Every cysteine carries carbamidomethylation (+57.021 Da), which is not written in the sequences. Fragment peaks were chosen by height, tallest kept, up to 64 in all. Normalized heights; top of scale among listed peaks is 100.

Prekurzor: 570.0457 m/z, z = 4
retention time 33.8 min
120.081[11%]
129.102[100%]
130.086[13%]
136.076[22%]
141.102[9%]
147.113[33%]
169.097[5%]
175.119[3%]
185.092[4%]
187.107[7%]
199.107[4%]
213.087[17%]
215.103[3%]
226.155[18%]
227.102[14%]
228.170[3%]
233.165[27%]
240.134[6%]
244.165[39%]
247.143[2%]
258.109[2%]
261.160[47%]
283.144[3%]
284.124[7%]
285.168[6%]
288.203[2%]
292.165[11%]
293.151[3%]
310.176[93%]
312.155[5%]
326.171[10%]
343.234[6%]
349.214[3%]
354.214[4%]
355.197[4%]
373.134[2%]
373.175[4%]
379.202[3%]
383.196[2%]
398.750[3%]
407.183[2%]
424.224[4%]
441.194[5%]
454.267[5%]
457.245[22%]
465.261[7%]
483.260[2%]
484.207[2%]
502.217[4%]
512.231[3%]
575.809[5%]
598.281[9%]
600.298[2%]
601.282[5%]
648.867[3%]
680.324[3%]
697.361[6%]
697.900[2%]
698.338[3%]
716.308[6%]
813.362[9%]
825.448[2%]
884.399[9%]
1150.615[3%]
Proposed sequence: APDVEKEDPKQEDVKPEVPK
Match confidence: 0.99
Mods: none; Molecular formula: C99H161N25O36; Precursor mass error: +0.0 ppm; Bonds covered: 12 of 19; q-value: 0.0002; Residues the ladder does not order: A1-P2, K6-D8, K10-D13, P16-E17
Assignments: y1-H2O (129.10), y1-NH3 (130.09), a2 (141.10), y1 (147.11), b2 (169.10), y2-H2O (226.16), y2 (244.17), b3 (284.12), y5++ (285.17), b6-NH3++ (312.16), PEV internal (326.17), y3 (343.23), y6++ (349.21), PKQ internal (354.21), a4 (355.20), QED internal (373.13), KED internal (373.18), b4 (383.20), y7++ (398.75), y4-H2O (454.27), y12+++ (465.26), PKQE internal (483.26), EKED internal (502.22), b5 (512.23), y10-H2O++ (575.81), PKQED internal (598.28), y11++ (648.87), PDVEKE internal (698.34), b8 (884.40), y10-H2O (1150.62)

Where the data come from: The analysed material came from Treponema denticola ATCC 35405. Sample conditions: strain: ATCC 35405. Protease: trypsin. The instrument was Q Exactive.